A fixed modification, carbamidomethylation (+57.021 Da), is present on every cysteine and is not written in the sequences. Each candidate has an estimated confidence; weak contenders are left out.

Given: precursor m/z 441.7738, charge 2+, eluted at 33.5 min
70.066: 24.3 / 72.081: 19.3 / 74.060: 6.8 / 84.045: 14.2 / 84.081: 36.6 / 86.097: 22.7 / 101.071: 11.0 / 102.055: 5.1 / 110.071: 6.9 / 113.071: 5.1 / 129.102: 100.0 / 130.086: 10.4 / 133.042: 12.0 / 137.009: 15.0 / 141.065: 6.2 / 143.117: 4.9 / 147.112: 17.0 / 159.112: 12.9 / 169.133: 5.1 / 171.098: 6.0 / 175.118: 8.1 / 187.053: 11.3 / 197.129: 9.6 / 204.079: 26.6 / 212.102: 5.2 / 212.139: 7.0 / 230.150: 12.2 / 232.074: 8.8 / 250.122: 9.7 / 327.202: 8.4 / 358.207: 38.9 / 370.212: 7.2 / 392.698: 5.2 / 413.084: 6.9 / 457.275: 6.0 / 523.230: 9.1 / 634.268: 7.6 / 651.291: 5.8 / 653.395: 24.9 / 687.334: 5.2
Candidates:
1) TKPVVPNK (98%)
Elemental formula: C40H71N11O11
Theoretical neutral mass: 881.5335 Da
Error: -0.5 ppm
Explained intensity: 55%
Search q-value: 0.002
Annotation: 129.10: y1-H2O, 358.21: y3, 84.08: Imm-K-NH3, 653.40: y6, 70.07: Imm-P, 72.08: Imm-V, 147.11: y1, 230.15: b2, 130.09: y1-NH3, 327.20: b3, 212.14: b2-H2O, 74.06: a1, 457.28: y4

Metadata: The study covers Macaca mulatta and Rattus norvegicus. Experimental condition: material: dorsolateral prefrontal cortex; time: 28.6 years of age; age group: aged; extract: heat-stable fraction, total lysate (unenriched). Digestion protease: trypsin. Spectra from Q Exactive.